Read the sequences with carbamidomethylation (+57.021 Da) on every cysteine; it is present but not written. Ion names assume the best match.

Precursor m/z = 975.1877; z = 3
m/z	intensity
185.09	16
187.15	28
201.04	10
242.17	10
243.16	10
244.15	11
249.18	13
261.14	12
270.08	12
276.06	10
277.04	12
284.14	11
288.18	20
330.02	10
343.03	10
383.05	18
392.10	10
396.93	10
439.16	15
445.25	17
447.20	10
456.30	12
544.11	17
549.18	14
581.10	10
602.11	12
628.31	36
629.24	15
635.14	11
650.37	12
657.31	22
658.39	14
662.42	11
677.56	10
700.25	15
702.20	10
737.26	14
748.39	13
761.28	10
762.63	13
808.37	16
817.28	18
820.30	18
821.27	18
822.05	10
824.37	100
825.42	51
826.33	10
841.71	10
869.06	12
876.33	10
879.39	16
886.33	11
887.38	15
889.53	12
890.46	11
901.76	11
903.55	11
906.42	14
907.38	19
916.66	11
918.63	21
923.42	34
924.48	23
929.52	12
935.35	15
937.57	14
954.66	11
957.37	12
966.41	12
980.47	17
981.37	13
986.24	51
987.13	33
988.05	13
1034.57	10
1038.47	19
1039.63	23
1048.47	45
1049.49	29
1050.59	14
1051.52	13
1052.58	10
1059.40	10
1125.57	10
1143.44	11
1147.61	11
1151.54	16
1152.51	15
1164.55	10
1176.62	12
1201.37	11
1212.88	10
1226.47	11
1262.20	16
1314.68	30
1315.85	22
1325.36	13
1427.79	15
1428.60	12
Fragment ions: 824.37 is y(7) | 986.24 is y(17)++ | 825.42 is y(7) M+1 | 628.31 is y(5) | 923.42 is y(8) | 1314.68 is y(11) | 187.15 is b(2) | 924.48 is y(8) M+1 | 1315.85 is y(11) M+1 | 288.18 is b(3) | 1038.47 is y(9) | 1151.54 is y(10) | 629.24 is y(5) M+1 | 1427.79 is y(12) | 1152.51 is y(10) M+1 | 937.57 is y(16)++ | 748.39 is b(13)++ | 270.08 is b(3)-H2O | 1428.60 is y(12) M+1
Proposed sequence: SVTICDYLPPHLVIYIDVPVPEVQR via the M+1 peak (90%)
Mods: only the fixed ones
Molecular formula: C135H212N32O38S
Bonds covered: 11 of 24
Taxon: Homo sapiens
Order not shown by the fragments: S1-V2, I4-L8, P10-V13, P19-V20, P21-R25

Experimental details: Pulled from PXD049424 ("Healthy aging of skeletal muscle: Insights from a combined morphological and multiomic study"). Organism: Homo sapiens. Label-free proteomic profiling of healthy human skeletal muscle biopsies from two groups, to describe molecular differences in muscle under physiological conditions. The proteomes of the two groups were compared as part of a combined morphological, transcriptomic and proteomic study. Experimental condition: material: skeletal muscle biopsy; clinical group: healthy (no neuromuscular disorder); extract: whole tissue protein lysate, tryptic digest. The peptides result from digestion with trypsin. MS instrument: Orbitrap Fusion Lumos | fragmentation: HCD. Fragments were measured at unit resolution, so match them within 0.5 m/z.